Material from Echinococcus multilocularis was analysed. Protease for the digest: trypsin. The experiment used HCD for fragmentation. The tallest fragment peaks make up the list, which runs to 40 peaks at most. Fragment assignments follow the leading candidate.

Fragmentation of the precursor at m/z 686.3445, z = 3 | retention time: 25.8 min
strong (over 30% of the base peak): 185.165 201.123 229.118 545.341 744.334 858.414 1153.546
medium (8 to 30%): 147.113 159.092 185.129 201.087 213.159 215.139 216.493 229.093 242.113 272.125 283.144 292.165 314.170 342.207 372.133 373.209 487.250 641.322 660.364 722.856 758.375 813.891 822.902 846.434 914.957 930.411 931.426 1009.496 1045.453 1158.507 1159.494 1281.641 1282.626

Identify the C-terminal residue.
Lysine [K].

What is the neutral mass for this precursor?
It is 2056.012 Da, since (m/z − 1.00728) × 3 gives that value.

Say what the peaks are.
147.113 y1; 185.129 int(IA); 201.087 int(AE); 201.123 a2; 229.118 b2; 272.125 int(AEA); 292.165 int(YK); 314.170 int(EIA); 545.341 y4; 641.322 y11^2+; 660.364 y5; 722.856 y12^2+; 758.375 y13^2+; 813.891 y14-18^2+; 822.902 y14^2+; 846.434 y7; 858.414 y15^2+; 914.957 y16^2+; 1009.496 y8; 1153.546 y10; 1281.641 y11

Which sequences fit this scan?
VEIAEAYKGSYGEDLREK
Estimated confidence: 99%
Probable co-eluting peptide: VINNWPC(+57.02)NPEK [z=2] - 213.159 b2; 373.209 y3; 487.250 y4; 744.334 y6; 930.411 y7; 1158.507 y9